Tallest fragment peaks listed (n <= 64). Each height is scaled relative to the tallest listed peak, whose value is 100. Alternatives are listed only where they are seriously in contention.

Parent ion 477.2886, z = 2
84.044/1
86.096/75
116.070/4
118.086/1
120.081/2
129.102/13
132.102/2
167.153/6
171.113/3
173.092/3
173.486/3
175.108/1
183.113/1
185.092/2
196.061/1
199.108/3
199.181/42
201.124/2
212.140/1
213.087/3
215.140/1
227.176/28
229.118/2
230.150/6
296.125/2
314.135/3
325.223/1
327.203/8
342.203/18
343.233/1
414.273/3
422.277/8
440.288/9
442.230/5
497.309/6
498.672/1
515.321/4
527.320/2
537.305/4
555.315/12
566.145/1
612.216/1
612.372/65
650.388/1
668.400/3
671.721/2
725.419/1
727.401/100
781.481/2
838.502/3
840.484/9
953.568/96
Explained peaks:
mz,ion
116.070,y1 +P
173.092,y2 +G
414.273,y4 +KL
515.321,y5 +T
612.372,y6 +P
727.401,y7 +D
840.484,y8 +L
227.176,b2 +IL
342.203,b3 +D
668.400,b6 +PTK
781.481,b7 +L
838.502,b8 +G
497.309,y5-H2O
650.388,b6-H2O
199.181,a2
953.568,p
171.113,internal LG
185.092,internal DP-CO
199.108,internal PT
201.124,internal LD-CO
212.140,internal TK-H2O
213.087,internal DP
229.118,internal LD
230.150,internal TK
296.125,internal DPT-H2O
314.135,internal DPT
325.223,internal TKL-H2O
327.203,internal PTK
343.233,internal TKL
440.288,internal PTKL
442.230,internal DPTK
86.096,imm L/I
Ranking:
1. ILDPTKLGP - high, 99%
Modifications: none; Formula: C44H76N10O13; Calculated mass: 952.5593 Da; Matched intensity: 89%; Cleavages seen: 8 of 8; Source protein: Inactive tyrosine-protein kinase 7 (PTK7, Q13308); Location: 631-639; Organism: Homo sapiens; Observed mass: 952.563 Da

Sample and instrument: Sample species: Homo sapiens. Digestion: none; peptides measured without protease treatment. Measured on Orbitrap Fusion.